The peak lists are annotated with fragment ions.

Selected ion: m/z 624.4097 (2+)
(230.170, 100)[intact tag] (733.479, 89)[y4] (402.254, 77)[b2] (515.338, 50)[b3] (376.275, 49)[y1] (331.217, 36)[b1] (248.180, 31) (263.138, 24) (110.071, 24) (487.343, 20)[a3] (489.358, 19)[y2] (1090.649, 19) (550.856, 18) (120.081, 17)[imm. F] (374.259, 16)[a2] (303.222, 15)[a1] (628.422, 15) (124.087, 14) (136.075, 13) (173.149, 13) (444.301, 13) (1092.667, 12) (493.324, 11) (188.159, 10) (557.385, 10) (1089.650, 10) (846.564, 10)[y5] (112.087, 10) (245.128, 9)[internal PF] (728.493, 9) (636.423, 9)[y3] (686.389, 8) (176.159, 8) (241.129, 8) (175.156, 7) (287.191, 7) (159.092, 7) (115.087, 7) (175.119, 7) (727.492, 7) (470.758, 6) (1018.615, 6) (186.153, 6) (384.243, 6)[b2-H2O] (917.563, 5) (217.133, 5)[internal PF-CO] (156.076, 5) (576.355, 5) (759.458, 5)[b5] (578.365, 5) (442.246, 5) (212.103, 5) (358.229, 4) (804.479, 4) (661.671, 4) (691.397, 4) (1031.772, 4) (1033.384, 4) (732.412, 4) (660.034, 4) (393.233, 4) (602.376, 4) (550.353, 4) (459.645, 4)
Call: (+229.16)-TAIPFLK(+229.16)
Confidence in the match: 0.99
PTMs: a TMT 6/10/11-plex tag on the N-terminus and a TMT 6/10/11-plex tag on K7 | Formula: C55[13C]8H104N10[15N]2O13 | Calculated mass: 1246.8055 Da | Mass error: -0.5 ppm | Bonds covered: 6 of 6 | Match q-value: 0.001 | From protein: Integrator complex subunit 13 (IntS13, Q8QZV7) | Protein positions: 705-711 | Observed mass: 1246.805 Da | Residues whose order the peaks leave open: none

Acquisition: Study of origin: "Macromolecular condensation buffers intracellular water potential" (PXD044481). The sample derives from Mus musculus. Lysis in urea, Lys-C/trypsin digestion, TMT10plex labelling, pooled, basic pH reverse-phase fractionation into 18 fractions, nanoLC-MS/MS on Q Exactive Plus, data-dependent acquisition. The sample: material: primary lung fibroblasts; tmt channels: control, hypoosmotic, hyperosmotic, low temperature, high temperature (duplicates) mixed in one run. Proteolytic enzyme: trypsin. Note that fragmentation was by HCD.